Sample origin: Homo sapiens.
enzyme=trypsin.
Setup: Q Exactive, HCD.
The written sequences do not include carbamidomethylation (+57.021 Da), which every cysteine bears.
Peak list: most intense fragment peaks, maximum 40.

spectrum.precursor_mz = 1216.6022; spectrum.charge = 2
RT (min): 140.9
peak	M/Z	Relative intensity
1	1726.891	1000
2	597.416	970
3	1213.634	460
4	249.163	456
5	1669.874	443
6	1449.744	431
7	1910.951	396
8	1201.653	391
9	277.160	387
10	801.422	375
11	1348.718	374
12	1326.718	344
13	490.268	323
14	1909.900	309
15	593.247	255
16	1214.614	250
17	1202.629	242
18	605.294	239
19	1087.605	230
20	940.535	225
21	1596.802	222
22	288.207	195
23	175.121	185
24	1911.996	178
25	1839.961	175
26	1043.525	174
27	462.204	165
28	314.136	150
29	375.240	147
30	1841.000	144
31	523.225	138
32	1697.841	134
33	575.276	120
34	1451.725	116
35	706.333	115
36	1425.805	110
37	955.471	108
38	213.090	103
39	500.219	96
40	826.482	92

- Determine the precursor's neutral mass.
  Subtract 1.00728 from the m/z and multiply the result by 2: 2431.190 Da.

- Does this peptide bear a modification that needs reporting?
  No, nothing to report.

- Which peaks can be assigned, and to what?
  175.121: y1
288.207: y2
597.416: y5
826.482: y7
940.535: y8
1087.605: y9
1201.653: y10
1348.718: y11
1449.744: y12
1596.802: y13
1697.841: y14
955.471: y16 2+
277.160: b2
523.225: b4
249.163: a2
314.136: PDT internal

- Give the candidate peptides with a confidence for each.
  {"YLMDPDTFTFNFNNDPLVLR": "99%"}

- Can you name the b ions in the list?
  b2 and b4.

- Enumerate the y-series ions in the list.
  y1, y2, y5, y7, y8, y9, y10, y11, y12, y13, y14 and y16.